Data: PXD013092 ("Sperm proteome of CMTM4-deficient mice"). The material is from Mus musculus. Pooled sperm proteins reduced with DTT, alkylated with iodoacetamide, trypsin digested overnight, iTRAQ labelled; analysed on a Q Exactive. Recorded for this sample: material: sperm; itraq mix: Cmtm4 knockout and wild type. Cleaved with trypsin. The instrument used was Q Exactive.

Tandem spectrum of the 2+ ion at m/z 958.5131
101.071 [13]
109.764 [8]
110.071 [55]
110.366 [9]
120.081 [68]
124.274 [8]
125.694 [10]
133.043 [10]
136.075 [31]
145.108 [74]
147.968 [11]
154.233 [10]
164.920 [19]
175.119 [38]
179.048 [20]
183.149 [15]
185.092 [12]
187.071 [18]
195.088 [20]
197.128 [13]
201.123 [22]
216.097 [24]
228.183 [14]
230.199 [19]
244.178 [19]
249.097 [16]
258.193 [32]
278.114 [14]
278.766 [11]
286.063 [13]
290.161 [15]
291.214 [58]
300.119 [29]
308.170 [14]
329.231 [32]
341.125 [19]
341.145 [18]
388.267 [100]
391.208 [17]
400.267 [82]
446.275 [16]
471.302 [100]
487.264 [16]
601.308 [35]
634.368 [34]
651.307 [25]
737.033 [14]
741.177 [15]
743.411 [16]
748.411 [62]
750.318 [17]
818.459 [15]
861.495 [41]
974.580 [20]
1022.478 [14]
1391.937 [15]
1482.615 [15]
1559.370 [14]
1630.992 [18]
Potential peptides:
* [+144.1021]-LAAAYNLLQHGITNLC[+57.0215], probability 99%
PTMs: an iTRAQ 4-plex tag on the N-terminus and carbamidomethylation on C16
Theoretical neutral mass: 1915.0108 Da
Intensity explained: 42%
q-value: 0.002
Protein: ATP-dependent 6-phosphofructokinase, liver type (Pfkl, P12382)
Species: Mus musculus
Precursor neutral mass: 1915.012 Da
Cleavage: one end was not made by the enzyme
Fragment assignments:
179.048: y1
258.193: b1
329.231: b2
400.267: b3
471.302: b4
634.368: b5
748.411: b6
861.495: b7
974.580: b8
230.199: a1
308.170: internal HGI
101.071: imm Q
110.071: imm H
133.043: imm C(cam)
136.075: imm Y
145.108: tag ion